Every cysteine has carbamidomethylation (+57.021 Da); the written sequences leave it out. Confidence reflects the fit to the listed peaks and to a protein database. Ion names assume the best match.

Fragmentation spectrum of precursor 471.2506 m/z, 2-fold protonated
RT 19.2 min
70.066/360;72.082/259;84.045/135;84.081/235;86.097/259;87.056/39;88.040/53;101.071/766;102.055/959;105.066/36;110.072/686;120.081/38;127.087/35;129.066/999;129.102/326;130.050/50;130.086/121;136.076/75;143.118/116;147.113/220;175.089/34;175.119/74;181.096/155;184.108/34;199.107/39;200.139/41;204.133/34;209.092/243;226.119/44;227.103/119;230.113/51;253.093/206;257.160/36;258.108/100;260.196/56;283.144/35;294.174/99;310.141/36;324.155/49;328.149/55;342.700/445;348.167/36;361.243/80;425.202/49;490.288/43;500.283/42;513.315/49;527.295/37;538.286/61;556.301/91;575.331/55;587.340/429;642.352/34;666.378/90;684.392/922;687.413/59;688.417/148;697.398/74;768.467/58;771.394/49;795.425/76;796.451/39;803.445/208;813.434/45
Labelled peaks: y1 (147.113), y2 (260.196), y3 (361.243), y4 (490.288), y5 (587.340), y5(2+) (294.174), y6 (684.392), y6(2+) (342.700), y7 (813.434), b2 (129.066), b3 (258.108), y1-H2O (129.102), y1-NH3 (130.086), y6-H2O (666.378), y7-H2O (795.425), a2 (101.071), a3 (230.113), EP-CO internal (199.107), EP-H2O internal (209.092), EP internal (227.103), PET-H2O internal (310.141), EPP internal (324.155), PET internal (328.149), PPET internal (425.202), PPETL internal (538.286), P immonium (70.066), E-H2O immonium (84.045), K-NH3 immonium (84.081), L/I immonium (86.097), E immonium (102.055)
Matches:
#1 GAEPPETLK - 99%
Modifications: none; Molecular formula: C41H68N10O15; Calculated mass: 940.4866 Da; Explained intensity: 71%; Bond coverage: 7 of 8; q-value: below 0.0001; Protein: Fumarylacetoacetate hydrolase (MXAN_6349, Q1CYQ0); Protein positions: 99-107

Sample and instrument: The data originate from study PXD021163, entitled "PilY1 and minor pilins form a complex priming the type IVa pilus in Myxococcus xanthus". The sample under study is from Myxococcus xanthus DK 1622. Conditions of this sample: strain: DK1622 derivative. Enzyme: trypsin. Data were collected on Q Exactive.